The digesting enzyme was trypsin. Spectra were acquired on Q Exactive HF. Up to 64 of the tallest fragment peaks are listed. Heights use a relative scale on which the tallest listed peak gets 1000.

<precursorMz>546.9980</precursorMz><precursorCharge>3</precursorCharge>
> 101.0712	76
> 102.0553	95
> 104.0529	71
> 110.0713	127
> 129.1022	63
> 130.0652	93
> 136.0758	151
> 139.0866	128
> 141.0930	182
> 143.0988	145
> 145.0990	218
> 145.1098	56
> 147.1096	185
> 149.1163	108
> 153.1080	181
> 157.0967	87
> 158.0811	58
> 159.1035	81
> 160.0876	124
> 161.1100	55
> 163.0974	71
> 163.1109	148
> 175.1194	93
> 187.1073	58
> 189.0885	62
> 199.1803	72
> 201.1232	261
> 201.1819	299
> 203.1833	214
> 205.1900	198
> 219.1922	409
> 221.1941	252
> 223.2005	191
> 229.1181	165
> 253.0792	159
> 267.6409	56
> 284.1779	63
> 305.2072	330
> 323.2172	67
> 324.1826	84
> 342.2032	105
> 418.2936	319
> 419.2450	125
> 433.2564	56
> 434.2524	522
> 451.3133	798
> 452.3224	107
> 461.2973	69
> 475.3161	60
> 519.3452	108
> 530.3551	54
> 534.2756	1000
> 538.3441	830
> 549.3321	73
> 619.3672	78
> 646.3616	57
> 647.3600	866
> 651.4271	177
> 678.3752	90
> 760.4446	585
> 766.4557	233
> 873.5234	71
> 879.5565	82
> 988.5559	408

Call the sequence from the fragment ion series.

Precursor m/z 546.9980, charge 3+, neutral mass 1637.972 Da.

From a start of water plus a proton (19.018), the y ions read from the C-terminal end:
y1 451.3133: +432.2955 = K(+304.21)
y2 538.3441: +87.0308 = S
y3 651.4271: +113.0830 = L/I
y4 766.4557: +115.0286 = D
Spacing between the final y ion and MH+: 872.52 = unidentified residues

b ladder, starting at 1.007 for a proton, read from the N-terminus:
b1 419.2450: +418.2377 = N with the terminal +304.21
b2 534.2756: +115.0306 = D
b3 647.3600: +113.0844 = L/I
b4 760.4446: +113.0846 = L/I
b5 873.5234: +113.0788 = L/I
b6 988.5559: +115.0325 = D
(MH+ - H2O) less the final b ion: 632.41 = unidentified residues

Matched to (itraq8)-NDILLDISK(itraq8), 1637.981 Da calc. Note that the steps do not separate L from I.

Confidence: high
Assignments: 201.1232 int(IS), 229.1181 int(DI), 305.2072 whole tag, 419.2450 b1, 451.3133 y1, 534.2756 b2, 538.3441 y2, 619.3672 a3, 647.3600 b3, 651.4271 y3, 760.4446 b4, 766.4557 y4, 873.5234 b5, 988.5559 b6